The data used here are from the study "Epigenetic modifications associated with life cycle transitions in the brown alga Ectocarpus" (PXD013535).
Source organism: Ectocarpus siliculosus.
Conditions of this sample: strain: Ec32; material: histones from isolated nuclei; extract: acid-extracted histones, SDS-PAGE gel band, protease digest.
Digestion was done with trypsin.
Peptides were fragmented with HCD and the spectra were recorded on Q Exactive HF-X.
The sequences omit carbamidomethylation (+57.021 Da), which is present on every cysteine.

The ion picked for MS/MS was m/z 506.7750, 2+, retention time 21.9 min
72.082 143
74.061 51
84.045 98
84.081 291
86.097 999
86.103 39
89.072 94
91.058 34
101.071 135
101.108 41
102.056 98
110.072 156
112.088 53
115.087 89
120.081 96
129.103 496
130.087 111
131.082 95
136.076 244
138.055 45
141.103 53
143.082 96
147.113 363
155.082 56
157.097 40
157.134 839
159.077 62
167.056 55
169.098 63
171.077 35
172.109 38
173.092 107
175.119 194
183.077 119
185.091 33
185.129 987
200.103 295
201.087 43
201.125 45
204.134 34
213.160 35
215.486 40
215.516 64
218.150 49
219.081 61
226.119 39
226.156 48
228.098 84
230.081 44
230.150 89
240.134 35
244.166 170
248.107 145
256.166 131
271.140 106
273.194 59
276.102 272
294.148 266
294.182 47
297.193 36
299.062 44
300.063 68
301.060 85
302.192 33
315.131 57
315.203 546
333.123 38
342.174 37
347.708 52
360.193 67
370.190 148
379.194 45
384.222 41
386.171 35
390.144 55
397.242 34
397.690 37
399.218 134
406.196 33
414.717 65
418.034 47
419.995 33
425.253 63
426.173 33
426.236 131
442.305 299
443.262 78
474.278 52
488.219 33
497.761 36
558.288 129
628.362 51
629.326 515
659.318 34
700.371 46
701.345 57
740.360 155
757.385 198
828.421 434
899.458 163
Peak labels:
  147.113 y_1 +K
  218.150 y_2 +A
  315.203 y_3 +P
  443.262 y_4 +Q
  558.288 y_5 +D
  629.326 y_6 +A
  757.385 y_7 +Q
  379.194 y_7++
  828.421 y_8 +A
  414.717 y_8++
  899.458 y_9 +A
  185.129 b_2 +LA
  256.166 b_3 +A
  384.222 b_4 +Q
  129.103 y_1-H2O
  130.087 y_1-NH3
  201.125 y_2-NH3
  297.193 y_3-H2O
  425.253 y_4-H2O
  426.236 y_4-NH3
  740.360 y_7-NH3
  370.190 y_7-H2O++
  157.134 a_2
  115.087 internal-AA-CO
  141.103 internal-PA-CO
  143.082 internal-AA
  169.098 internal-PA
  172.109 internal-AQ-CO
  200.103 internal-AQ
  226.119 internal-QP
  271.140 internal-AAQ
  315.131 internal-QAD
  84.045 imm Q-NH3
  84.081 imm K-NH3
  86.097 imm L/I
  101.071 imm Q
  101.108 imm K
Possible peptides:
1. LAAQADQPAK (confidence 0.99)
Elemental formula: C43H73N13O15 | Calculated monoisotopic mass: 1011.5349 Da | Share of listed intensity explained: 63% | Backbone bonds with an ion: 9 of 9 | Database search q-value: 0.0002 | Protein: Senescence domain-containing protein (Esi_0057_0050, D7G4I0)